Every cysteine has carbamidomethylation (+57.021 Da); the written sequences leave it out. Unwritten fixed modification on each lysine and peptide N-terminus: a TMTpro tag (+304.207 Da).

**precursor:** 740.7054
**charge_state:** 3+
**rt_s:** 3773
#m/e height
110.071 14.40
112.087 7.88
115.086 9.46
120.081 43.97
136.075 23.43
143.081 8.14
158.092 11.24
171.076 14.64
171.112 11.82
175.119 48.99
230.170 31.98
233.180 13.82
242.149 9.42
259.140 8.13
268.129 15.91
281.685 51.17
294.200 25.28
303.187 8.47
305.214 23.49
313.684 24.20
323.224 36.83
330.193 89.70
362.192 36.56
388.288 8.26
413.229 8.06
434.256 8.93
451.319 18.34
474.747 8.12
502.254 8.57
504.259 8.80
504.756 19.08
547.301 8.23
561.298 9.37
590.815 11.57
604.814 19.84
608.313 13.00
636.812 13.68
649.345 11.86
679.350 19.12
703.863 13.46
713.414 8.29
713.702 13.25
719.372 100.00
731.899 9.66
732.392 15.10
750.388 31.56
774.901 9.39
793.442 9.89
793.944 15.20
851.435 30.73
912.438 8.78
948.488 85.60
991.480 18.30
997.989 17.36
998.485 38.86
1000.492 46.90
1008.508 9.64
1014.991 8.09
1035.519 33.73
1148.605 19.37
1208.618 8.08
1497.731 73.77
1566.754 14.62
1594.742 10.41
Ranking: {"M(ox)RN(deam)GYELSPTAAANFTR": "99%"}
PTMs: oxidation on M1 and deamidation on N3
Elemental formula: C89[13C]7H151N25[15N]2O31S
Precursor mass error: -1.0 ppm
Explained intensity: 47%
Backbone bonds with an ion: 9 of 16
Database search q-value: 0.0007
Source protein: Proteasome subunit beta type-2 (PSMB2, P49721)
Location: 69-85
Organism: Homo sapiens
Assignments: 112.087 is imm R-NH3; 120.081 is imm F; 136.075 is imm Y; 158.092 is y1-NH3; 175.119 is y1; 259.140 is y2-NH3; 305.214 is cleaved tag; 362.192 is b3++; 474.747 is y9++; 608.313 is y5; 636.812 is b8++; 679.350 is y6; 719.372 is parent-CH4SO+++; 750.388 is y7; 851.435 is y8; 948.488 is y9; 1008.508 is b6-CH4SO; 1014.991 is b16-NH3++; 1035.519 is y10; 1148.605 is y11; 1208.618 is b8-CH4SO; 1497.731 is y14; 1594.742 is y15-H2O

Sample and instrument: The sample was sourced from Homo sapiens. Digestion: trypsin. Spectra were recorded on Orbitrap Exploris 480 using HCD fragmentation.